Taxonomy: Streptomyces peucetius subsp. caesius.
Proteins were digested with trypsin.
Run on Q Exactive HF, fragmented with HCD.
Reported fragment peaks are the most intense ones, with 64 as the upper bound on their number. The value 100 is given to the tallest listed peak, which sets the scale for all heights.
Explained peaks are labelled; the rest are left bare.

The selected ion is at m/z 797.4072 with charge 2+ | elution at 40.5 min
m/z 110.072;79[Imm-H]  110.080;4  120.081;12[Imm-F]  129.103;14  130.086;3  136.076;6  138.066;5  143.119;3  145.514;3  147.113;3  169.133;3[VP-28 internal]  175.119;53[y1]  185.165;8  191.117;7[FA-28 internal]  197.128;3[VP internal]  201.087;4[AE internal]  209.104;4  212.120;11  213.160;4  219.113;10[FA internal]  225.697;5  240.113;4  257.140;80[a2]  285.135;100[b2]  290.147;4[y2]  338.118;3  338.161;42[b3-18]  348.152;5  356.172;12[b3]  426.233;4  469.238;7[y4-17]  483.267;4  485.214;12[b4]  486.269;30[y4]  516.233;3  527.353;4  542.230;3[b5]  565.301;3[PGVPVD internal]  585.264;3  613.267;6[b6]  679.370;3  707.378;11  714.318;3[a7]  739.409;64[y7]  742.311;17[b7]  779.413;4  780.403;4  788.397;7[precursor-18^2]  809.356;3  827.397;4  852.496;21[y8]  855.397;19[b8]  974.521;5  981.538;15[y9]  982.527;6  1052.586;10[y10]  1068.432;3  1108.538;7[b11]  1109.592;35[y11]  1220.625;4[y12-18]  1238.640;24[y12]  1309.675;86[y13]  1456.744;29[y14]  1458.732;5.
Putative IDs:
1) HFAEGAELPGVPVDR, 0.99
Calculated monoisotopic mass: 1592.7947 Da | Error: +3.2 ppm | Bond coverage: 11 of 14 | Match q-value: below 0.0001 | Observed mass: 1592.800 Da | Stretches of unproven order: P9-V11, P12-V13